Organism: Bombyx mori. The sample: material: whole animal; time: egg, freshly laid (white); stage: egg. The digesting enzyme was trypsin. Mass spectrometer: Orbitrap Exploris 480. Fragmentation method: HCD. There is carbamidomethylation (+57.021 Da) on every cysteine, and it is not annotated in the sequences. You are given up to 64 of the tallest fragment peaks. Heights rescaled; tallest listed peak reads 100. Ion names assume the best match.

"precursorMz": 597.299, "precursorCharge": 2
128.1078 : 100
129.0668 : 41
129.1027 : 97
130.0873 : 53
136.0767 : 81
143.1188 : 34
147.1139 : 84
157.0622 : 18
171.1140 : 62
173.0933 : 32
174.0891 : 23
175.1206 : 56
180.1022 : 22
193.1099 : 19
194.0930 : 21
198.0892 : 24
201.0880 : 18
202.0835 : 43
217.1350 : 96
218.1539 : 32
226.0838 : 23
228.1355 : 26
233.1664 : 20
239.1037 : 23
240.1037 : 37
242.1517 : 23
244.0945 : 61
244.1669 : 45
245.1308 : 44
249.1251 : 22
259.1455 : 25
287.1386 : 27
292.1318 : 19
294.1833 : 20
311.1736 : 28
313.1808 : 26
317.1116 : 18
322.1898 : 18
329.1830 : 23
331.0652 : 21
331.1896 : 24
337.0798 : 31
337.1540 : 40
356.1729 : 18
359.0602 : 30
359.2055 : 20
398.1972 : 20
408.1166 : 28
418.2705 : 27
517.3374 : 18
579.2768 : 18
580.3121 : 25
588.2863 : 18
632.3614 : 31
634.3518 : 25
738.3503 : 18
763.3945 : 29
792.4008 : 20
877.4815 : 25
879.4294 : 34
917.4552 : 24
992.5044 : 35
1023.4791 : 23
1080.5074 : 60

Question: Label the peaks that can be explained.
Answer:
147.11	y1 +K
218.15	y2 +A
418.27	y4 +SI
517.34	y5 +V
632.36	y6 +D
792.40	y7 +C
879.43	y8 +S
1023.48	y10 +GS
1080.51	y11 +G
171.11	b2 +LG
228.14	b3 +G
129.10	y1-H2O
130.09	y1-NH3
143.12	a2
202.08	internal-GGS

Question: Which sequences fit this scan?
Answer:
* LGGSSCDVSIAK	0.99